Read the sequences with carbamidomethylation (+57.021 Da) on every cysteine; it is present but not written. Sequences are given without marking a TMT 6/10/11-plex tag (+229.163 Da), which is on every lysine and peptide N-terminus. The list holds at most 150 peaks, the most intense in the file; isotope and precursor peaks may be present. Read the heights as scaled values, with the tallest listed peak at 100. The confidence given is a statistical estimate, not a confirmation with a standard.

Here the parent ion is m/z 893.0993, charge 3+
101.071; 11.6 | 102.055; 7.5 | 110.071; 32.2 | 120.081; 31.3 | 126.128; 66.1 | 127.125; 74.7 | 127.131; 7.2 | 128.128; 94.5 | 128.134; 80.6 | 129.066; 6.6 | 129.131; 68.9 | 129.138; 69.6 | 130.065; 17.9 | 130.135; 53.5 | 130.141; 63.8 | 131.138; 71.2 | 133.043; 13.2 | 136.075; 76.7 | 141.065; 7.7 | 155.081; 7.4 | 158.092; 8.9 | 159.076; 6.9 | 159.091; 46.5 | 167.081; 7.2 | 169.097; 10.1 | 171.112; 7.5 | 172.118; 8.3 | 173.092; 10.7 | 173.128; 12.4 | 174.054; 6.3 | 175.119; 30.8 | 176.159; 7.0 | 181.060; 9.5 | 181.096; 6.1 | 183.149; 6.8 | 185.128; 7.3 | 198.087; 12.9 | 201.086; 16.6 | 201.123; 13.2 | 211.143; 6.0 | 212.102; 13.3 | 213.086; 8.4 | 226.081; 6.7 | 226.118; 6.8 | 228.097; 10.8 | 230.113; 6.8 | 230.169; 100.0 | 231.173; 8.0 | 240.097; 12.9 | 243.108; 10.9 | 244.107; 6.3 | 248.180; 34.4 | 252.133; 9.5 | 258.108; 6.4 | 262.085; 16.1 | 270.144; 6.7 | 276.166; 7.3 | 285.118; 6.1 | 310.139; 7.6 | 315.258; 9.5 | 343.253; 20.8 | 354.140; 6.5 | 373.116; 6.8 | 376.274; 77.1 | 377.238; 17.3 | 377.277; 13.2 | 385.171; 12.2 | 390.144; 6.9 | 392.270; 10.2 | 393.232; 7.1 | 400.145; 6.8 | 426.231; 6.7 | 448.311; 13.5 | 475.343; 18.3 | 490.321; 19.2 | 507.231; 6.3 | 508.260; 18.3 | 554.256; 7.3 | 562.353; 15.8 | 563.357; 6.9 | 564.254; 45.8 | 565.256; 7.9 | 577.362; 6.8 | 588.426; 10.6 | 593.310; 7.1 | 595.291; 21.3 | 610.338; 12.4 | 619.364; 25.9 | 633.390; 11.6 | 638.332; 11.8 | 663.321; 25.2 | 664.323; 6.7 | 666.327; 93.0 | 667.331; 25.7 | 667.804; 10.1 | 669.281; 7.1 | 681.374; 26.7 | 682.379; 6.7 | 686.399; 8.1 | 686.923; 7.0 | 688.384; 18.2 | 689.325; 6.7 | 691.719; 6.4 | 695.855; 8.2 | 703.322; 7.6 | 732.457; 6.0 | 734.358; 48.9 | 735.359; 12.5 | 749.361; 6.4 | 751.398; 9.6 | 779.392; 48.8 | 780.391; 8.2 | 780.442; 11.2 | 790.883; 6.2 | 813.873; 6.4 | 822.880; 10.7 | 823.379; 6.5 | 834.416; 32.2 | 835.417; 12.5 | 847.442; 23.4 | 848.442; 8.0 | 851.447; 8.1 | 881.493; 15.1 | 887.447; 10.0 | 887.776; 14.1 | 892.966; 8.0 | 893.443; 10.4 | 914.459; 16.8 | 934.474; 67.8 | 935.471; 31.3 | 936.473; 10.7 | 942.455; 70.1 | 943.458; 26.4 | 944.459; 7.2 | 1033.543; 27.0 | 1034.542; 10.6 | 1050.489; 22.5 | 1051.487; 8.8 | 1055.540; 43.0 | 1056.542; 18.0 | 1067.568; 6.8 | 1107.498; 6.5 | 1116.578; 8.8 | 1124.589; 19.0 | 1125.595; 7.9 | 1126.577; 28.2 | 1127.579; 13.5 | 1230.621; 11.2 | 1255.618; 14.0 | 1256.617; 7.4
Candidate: FIECYIAEQNM(+15.99)VSIAVGCATR (confidence 0.99)
Mods: oxidation on M11
Explained intensity: 57%
Protein: Transketolase (Tkt, P40142)
Residues: 359-379
Peak identities: 175.12 y1 +R, 276.17 y2 +T, 507.23 y4 +CA, 564.25 y5 +G, 663.32 y6 +V, 734.36 y7 +A, 847.44 y8 +I, 934.47 y9 +S, 1033.54 y10 +V, 377.24 b1 +F, 490.32 b2 +I, 619.36 b3 +E, 779.39 b4 +C, 942.46 b5 +Y, 1055.54 b6 +I, 1126.58 b7 +A, 1255.62 b8 +E, 158.09 y1-17, 1116.58 y11-64, 1230.62 y12-64, 751.40 a4, 914.46 a5, 390.14 internal QNM(+15.99), 101.07 Q immonium, 102.06 E immonium, 120.08 F immonium, 133.04 C(cam) immonium, 136.08 Y immonium, 230.17 cleaved tag, 126.13 tag reporter, 127.13 tag reporter, 127.13 tag reporter, 128.13 tag reporter, 128.13 tag reporter, 129.13 tag reporter, 129.14 tag reporter, 130.14 tag reporter, 130.14 tag reporter, 131.14 tag reporter, 231.17 cleaved tag M+1, 565.26 y5 M+1, 664.32 y6 M+1, 735.36 y7 M+1, 780.39 b4 M+1, 848.44 y8 M+1, 935.47 y9 M+1, 936.47 y9 M+2, 943.46 b5 M+1, 944.46 b5 M+2, 1034.54 y10 M+1, 1056.54 b6 M+1, 1127.58 b7 M+1, 1256.62 b8 M+1

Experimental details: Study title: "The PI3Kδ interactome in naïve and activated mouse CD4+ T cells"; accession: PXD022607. organism=Mus musculus. Recorded for this sample: material: CD4+ T cell blasts; extract: streptavidin affinity purification; mixed: p110δ-AviTag vs control pull-down, unstimulated vs TCR-stimulated. The proteins underwent trypsin digestion. Measured on Q Exactive Plus (HCD).